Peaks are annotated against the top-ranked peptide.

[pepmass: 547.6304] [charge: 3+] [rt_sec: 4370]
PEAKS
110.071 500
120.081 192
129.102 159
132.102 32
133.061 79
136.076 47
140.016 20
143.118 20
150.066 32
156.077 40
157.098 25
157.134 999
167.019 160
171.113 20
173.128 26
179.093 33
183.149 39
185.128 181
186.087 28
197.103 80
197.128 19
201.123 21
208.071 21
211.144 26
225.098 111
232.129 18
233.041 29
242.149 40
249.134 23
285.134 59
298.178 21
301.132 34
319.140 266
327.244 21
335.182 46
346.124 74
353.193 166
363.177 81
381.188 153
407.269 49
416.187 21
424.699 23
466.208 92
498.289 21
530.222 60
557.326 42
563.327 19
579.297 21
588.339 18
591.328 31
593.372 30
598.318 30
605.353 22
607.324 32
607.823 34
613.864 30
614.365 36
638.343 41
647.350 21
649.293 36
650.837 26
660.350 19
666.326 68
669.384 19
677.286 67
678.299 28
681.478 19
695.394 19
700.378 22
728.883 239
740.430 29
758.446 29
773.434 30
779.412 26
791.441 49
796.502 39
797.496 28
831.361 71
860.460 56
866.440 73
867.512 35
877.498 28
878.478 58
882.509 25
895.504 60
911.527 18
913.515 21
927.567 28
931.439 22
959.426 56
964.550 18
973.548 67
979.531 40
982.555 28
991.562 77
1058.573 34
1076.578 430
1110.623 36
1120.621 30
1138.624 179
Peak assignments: {"y_2": 319.140, "y_3": 466.208, "y_4": 579.297, "y_5": 666.326, "y_6": 779.412, "y_7": 866.440, "y_8": 979.531, "y_9": 1076.578, "y_10++": 607.324, "y_11++": 650.837, "y_12++": 700.378, "y_13++": 728.883, "b_2": 185.128, "b_3": 242.149, "b_12++": 588.339, "y_2-H2O": 301.132, "y_9-H2O": 1058.573, "y_10-H2O++": 598.318, "a_2": 157.134, "internal GV-CO": 129.102, "internal IG-CO": 143.118, "internal GV": 157.098, "internal IG": 171.113, "internal LS-CO": 173.128, "internal PL-CO": 183.149, "internal SH-CO": 197.103, "internal LS": 201.123, "internal PL": 211.144, "internal SH": 225.098, "internal FH": 285.134, "internal PLS": 298.178, "internal GVSH": 381.188, "internal PLSIS": 498.289, "imm(H)": 110.071, "imm(F)": 120.081, "imm(Y)": 136.076, "y_10++ isotope": 607.823}
Candidates:
  AIGVSHPLSISIFHY (99%)
Error: -1.7 ppm; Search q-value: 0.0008; Organism: Homo sapiens; Observed mass: 1639.869 Da; Residues whose order the peaks leave open: A1-I2, H14-Y15

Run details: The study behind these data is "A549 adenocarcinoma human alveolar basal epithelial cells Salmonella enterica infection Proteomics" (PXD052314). Species in the dataset: Escherichia coli and Homo sapiens. Experimental condition: strain: A549; material: cells. The workflow contained no protease digestion step. Measured on Orbitrap Exploris 480 (HCD).